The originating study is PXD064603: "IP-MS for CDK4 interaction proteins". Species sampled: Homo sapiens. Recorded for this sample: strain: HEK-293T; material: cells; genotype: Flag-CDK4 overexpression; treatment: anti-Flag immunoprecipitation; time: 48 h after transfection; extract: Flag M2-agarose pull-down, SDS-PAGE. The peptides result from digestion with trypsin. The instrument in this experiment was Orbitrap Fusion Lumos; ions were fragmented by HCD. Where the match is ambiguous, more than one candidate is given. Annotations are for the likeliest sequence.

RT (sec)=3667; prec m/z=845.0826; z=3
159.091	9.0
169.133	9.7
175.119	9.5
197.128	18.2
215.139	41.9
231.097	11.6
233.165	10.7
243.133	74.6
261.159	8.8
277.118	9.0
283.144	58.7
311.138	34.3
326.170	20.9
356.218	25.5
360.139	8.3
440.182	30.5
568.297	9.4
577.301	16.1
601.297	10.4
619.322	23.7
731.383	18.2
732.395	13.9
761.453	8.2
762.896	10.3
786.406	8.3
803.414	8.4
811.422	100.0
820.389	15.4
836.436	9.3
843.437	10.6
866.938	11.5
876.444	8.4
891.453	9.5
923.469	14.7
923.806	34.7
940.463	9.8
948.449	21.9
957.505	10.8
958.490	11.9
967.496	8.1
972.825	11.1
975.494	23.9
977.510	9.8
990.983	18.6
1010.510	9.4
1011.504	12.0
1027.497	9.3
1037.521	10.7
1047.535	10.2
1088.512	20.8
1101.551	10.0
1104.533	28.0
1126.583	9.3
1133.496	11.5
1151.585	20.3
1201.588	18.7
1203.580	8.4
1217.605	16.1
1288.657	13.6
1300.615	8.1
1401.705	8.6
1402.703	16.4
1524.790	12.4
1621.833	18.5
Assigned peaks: y8 957.505; y9 1151.585; y12 1524.790; y12²⁺ 762.896; y13 1621.833; y13²⁺ 811.422; y15²⁺ 940.463; y16²⁺ 990.983; y17²⁺ 1047.535; b2 311.138; b3 440.182; y14-H2O²⁺ 866.938; a2 283.144; int. TEE 360.139
Match: YFEITEEPPYIH[+57.0215]FLNTFTSK
Estimated confidence: 0.40